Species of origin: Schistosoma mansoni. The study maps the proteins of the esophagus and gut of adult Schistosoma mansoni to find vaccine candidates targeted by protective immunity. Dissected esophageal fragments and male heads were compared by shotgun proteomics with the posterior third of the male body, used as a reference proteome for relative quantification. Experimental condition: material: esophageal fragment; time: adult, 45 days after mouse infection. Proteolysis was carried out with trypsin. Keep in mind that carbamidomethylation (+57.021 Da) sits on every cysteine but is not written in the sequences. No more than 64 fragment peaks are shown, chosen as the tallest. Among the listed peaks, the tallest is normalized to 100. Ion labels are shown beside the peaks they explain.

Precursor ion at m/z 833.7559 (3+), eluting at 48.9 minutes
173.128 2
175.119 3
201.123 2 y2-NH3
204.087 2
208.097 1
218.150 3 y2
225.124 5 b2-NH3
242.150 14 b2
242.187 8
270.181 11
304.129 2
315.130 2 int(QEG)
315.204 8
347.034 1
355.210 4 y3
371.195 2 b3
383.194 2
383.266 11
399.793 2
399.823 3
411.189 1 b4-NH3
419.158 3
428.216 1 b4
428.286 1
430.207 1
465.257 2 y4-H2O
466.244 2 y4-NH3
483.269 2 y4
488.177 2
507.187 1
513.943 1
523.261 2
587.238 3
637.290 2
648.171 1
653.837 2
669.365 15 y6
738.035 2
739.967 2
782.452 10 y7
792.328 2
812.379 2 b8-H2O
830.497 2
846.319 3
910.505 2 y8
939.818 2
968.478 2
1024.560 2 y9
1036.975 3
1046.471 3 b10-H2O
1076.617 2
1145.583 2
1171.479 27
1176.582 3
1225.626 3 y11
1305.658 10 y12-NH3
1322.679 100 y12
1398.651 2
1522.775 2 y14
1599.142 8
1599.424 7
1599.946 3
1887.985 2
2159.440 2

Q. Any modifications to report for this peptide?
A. The answer is no.

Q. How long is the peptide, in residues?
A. Residues: 23.

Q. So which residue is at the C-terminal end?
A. Lysine, written K.

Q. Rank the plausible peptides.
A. LQEGISDSFSIPSNNQISVQHAK
Match confidence: high, 99%